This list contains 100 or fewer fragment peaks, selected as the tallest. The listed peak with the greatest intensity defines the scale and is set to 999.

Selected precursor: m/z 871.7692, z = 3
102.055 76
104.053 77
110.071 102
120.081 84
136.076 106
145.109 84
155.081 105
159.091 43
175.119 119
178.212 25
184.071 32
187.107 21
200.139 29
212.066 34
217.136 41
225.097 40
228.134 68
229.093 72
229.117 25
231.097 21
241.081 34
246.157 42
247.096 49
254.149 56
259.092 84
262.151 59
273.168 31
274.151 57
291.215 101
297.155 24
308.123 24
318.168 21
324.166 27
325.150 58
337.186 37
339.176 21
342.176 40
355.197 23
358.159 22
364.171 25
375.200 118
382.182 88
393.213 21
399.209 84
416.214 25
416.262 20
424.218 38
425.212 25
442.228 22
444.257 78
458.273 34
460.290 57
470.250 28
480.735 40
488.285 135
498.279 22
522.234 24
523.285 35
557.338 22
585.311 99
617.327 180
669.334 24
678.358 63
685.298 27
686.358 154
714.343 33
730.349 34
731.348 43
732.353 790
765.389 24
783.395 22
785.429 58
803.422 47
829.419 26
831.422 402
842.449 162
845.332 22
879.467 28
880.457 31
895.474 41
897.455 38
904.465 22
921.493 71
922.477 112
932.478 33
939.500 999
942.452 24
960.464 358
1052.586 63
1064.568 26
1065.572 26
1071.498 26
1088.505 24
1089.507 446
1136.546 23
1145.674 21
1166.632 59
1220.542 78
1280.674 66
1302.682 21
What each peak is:
| m/z | ion |
|---|---|
| 175.12 | y1 +R |
| 262.15 | y2 +S |
| 399.21 | y3 +H |
| 498.28 | y4 +V |
| 585.31 | y5 +S |
| 686.36 | y6 +T |
| 785.43 | y7 +V |
| 393.21 | y7^2+ |
| 842.45 | y8 +G |
| 939.50 | y9 +P |
| 470.25 | y9^2+ |
| 1052.59 | y10 +L |
| 1166.63 | y11 +N |
| 1280.67 | y12 +N |
| 274.15 | b1 +(itraq4)-E |
| 375.20 | b2 +T |
| 488.29 | b3 +I |
| 617.33 | b4 +E |
| 732.35 | b5 +D |
| 831.42 | b6 +V |
| 960.46 | b7 +E |
| 1089.51 | b8 +E |
| 1220.54 | b9 +M |
| 382.18 | y3-17 |
| 669.33 | y6-17 |
| 921.49 | y9-18 |
| 922.48 | y9-17 |
| 932.48 | y17-18^2+ |
| 714.34 | b5-18 |
| 942.45 | b7-18 |
| 1071.50 | b8-18 |
| 246.16 | a1 |
| 460.29 | a3 |
| 803.42 | a6 |
| 155.08 | int. PG |
| 187.11 | int. SV |
| 200.14 | int. LN-28 |
| 225.10 | int. HS |
| 228.13 | int. LN |
| 229.09 | int. NN |
| 229.12 | int. VE |
| 231.10 | int. EE-28 |
| 241.08 | int. EE-18 |
| 254.15 | int. PGV |
| 259.09 | int. EE |
| 324.17 | int. SVH |
| 342.18 | int. LNN |
| 355.20 | int. PGVT |
| 358.16 | int. IED |
| 425.21 | int. TSVH |
| 442.23 | int. PGVTS |
| 102.06 | imm E |
| 104.05 | imm M |
| 110.07 | imm H |
| 145.11 | cleaved tag |
ID: (itraq4)-ETIEDVEEMLNNLPGVTSVHSR (confidence 0.99)
Elemental formula: C107[13C]3H181N30[15N]O40S; Theoretical neutral mass: 2612.2874 Da; Backbone bonds with an ion: 21 of 21; Order taken from the database: none

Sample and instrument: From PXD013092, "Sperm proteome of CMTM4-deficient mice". The sample originates from Mus musculus. Sample conditions: material: sperm; itraq mix: Cmtm4 knockout and wild type. Protease used: trypsin. Source instrument: Q Exactive.